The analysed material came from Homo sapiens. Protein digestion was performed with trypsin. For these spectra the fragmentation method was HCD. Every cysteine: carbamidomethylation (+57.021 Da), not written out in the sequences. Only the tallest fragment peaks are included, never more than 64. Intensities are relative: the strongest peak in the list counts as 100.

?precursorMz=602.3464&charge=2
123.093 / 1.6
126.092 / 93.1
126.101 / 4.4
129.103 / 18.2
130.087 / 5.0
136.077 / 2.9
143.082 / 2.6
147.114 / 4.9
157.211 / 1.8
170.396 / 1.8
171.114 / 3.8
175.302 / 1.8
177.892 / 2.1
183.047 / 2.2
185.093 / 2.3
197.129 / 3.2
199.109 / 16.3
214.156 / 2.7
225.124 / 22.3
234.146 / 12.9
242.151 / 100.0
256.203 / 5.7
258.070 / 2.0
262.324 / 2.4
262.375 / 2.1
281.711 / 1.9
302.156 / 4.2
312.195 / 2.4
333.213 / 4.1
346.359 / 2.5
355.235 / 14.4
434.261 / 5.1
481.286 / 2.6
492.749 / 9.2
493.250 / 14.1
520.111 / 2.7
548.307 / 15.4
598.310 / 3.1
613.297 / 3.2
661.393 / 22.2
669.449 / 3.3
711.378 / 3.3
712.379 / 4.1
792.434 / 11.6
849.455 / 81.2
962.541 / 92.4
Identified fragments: 147.114 (y1 +K), 234.146 (y2 +S), 333.213 (y3 +V), 434.261 (y4 +T), 548.307 (y5 +N), 661.393 (y6 +L), 792.434 (y7 +M), 849.455 (y8 +G), 962.541 (y9 +L), 242.151 (b2 +(+42.01)-AK), 355.235 (b3 +L), 129.103 (y1-H2O), 130.087 (y1-NH3), 225.124 (b2-NH3), 214.156 (a2), 171.114 (int LG), 302.156 (int LGM)
Sequences that fit:
* (+42.01)-AKLGMLNTVSK [0.95]
Mods: acetylation on the N-terminus
Chemical formula: C52H94N14O16S
Theoretical neutral mass: 1202.6693 Da
Precursor mass error: +7.4 ppm
Bonds covered: 9 of 10
Protein match: Endophilin-A3 (SH3GL3, Q99963)
Location: 66-76
Organism: Homo sapiens
Measured neutral mass: 1202.678 Da
Order taken from the database: A1-K2